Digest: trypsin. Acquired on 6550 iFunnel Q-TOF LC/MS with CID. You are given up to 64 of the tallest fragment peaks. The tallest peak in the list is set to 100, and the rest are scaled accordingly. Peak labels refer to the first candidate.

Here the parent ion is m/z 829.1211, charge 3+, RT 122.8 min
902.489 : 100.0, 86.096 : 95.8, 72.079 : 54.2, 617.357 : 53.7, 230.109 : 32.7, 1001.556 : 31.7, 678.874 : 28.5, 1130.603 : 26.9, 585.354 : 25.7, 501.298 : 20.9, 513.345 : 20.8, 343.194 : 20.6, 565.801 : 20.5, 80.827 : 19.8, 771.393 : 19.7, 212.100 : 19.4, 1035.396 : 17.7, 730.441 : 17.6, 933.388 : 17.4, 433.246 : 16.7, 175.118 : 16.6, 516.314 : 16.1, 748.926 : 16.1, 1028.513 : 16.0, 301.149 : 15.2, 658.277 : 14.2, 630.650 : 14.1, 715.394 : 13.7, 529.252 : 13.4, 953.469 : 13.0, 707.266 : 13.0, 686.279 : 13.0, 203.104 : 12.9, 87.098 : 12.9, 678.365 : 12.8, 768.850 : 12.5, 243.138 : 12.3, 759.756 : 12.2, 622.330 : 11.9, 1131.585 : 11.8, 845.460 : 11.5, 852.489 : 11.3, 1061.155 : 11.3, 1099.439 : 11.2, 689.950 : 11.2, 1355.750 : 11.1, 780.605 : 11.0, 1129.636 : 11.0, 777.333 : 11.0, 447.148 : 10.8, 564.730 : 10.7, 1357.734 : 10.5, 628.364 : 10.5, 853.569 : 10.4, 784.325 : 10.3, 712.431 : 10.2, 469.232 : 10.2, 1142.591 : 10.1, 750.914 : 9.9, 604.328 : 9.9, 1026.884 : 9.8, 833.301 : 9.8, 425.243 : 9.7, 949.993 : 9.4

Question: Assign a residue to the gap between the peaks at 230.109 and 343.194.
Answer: Gap 113.085: leucine or isoleucine (L/I), residue mass 113.084.

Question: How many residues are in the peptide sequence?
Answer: Its length is 24 residues.

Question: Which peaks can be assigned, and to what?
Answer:
mz,ion
175.118,y1
516.314,y4
617.357,y5
730.441,y6
845.460,y7
902.489,y8
1001.556,y9
1130.603,y10
565.801,y10 2+
678.874,y12 2+
230.109,b3
343.194,b4
529.252,b6
771.393,b8
1028.513,b11
1355.750,b14
712.431,y6-H2O
212.100,b3-H2O
72.079,imm(V)
86.096,imm(L/I)
87.098,imm(L/I) 13C

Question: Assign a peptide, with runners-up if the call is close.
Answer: ASAIADEISGLTLLEVGDLTEVLR
Certainty: 0.99
Alternatives: n/a

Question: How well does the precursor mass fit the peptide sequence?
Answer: The error is +3.7 ppm relative to the theoretical m/z of 829.1180.

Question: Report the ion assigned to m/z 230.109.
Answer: The ion at m/z 230.109 is b3, corresponding to the first 3 residues (ASA), charge 1+.

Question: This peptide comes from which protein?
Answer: 54S ribosomal protein L12 (L484_013249, W9SSN7, Morus notabilis), residues 50 to 73.